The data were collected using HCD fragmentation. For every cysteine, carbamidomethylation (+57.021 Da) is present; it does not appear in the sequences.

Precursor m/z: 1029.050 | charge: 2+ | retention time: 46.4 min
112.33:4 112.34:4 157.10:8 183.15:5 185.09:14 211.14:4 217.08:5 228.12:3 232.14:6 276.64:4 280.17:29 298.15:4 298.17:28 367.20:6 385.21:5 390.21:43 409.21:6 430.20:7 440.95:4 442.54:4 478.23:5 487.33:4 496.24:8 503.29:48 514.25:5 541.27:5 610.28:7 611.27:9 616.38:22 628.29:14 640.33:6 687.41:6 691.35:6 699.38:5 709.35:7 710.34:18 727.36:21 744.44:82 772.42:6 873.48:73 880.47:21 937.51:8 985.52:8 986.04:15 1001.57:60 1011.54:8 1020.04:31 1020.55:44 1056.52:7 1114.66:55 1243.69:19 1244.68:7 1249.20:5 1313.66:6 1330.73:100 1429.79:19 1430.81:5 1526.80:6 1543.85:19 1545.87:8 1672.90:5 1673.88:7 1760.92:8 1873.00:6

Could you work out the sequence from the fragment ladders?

The 2+ precursor ion, m/z 1029.050, has neutral mass 2056.085 Da.

y ladder from the C-terminus, baseline water + proton = 19.018:
y2 232.14: +213.12 = perhaps G + R, or N + V (order unknown)
y4 390.21: +158.07 = perhaps A + S, or G + T (order unknown)
y5 503.29: +113.08 = L/I
y6 616.38: +113.09 = L/I
y7 687.41: +71.03 = A
y8 744.44: +57.03 = G
y9 873.48: +129.04 = E
y10 1001.57: +128.09 = K
y11 1114.66: +113.09 = L/I
y12 1243.69: +129.03 = E
y13 1330.73: +87.04 = S
y14 1429.79: +99.06 = V
y15 1543.85: +114.06 = N
y16 1672.90: +129.05 = E
y18 1873.00: +200.10 = perhaps L/I + S, or T + V (order unknown)
MH+ minus the last y ion: 184.09 = perhaps P + S (order unknown)

Stepping through the b ions from the N-terminus, beginning from a proton (1.007):
b2 185.09: +184.08 = perhaps P + S (order unknown)
b3 298.17: +113.08 = L/I
b4 385.21: +87.04 = S
b5 514.25: +129.04 = E
b6 628.29: +114.04 = N
b7 727.36: +99.07 = V
b? 1056.52: +329.16 = residues left unassigned
b? 1313.66: +257.14 = perhaps E + K, or R + T (order unknown)

Partial sequence: (184.08 Da)LSENVSELKEGALL(158.07 Da)(213.12 Da). L stands for leucine or isoleucine, which have the same mass.

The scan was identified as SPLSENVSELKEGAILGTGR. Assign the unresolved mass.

Gap 184.08 -> SP (184.085)
Gap 158.07 -> GT (158.069)
Gap 213.12 -> GR (213.123)
Whole peptide: calculated 2056.080 Da, measured 2056.085.

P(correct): 99%
Explained peaks: 157.10 -> a2 | 185.09 -> b2 | 217.08 -> SE internal | 232.14 -> y2 | 280.17 -> b3-H2O | 298.17 -> b3 | 367.20 -> b4-H2O | 385.21 -> b4 | 390.21 -> y4 | 430.20 -> SENV internal | 496.24 -> b5-H2O | 503.29 -> y5 | 514.25 -> b5 | 541.27 -> PLSEN internal | 610.28 -> b6-H2O | 611.27 -> b6-NH3 | 616.38 -> y6 | 628.29 -> b6 | 640.33 -> PLSENV internal | 687.41 -> y7 | 709.35 -> b7-H2O | 710.34 -> b7-NH3 | 727.36 -> b7 | 744.44 -> y8 | 772.42 -> y15++ | 873.48 -> y9 | 880.47 -> y17++ | 985.52 -> y19++ | 1001.57 -> y10 | 1020.04 -> precursor-H2O++ | 1020.55 -> precursor-NH3++ | 1056.52 -> b10 | 1114.66 -> y11 | 1243.69 -> y12 | 1313.66 -> b12 | 1330.73 -> y13 | 1429.79 -> y14 | 1526.80 -> y15-NH3 | 1543.85 -> y15 | 1672.90 -> y16 | 1873.00 -> y18